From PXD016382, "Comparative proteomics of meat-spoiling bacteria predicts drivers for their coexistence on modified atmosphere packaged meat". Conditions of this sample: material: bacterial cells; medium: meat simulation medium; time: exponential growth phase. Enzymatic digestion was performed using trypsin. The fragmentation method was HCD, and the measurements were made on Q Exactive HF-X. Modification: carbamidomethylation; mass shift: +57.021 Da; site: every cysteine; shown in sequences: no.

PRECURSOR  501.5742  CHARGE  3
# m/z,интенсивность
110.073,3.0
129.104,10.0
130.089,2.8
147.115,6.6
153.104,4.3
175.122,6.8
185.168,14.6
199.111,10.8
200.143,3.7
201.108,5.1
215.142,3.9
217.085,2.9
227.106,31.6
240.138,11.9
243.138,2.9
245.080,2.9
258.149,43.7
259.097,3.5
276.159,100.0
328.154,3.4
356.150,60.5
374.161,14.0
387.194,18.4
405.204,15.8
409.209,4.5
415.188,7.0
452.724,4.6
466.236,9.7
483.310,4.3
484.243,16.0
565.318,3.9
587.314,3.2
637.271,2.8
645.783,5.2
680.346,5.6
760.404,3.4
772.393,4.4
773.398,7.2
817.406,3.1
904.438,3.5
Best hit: VIDEN[+0.9840]NHDYNLR (confidence 70%); VIDENN[+0.9840]HDYNLR (confidence 15%)
From protein: NADH-dependent alcohol dehydrogenase (CKN69_13090, A0A2R8A2I1) | Protein positions: 236-247
Fragment matches for the leading candidate: 110.073 (immonium H), 175.122 (y1), 185.168 (a2), 409.209 (y6^2), 565.318 (y4), 637.271 (y10-NH3^2), 645.783 (y10^2), 680.346 (y5), 817.406 (y6)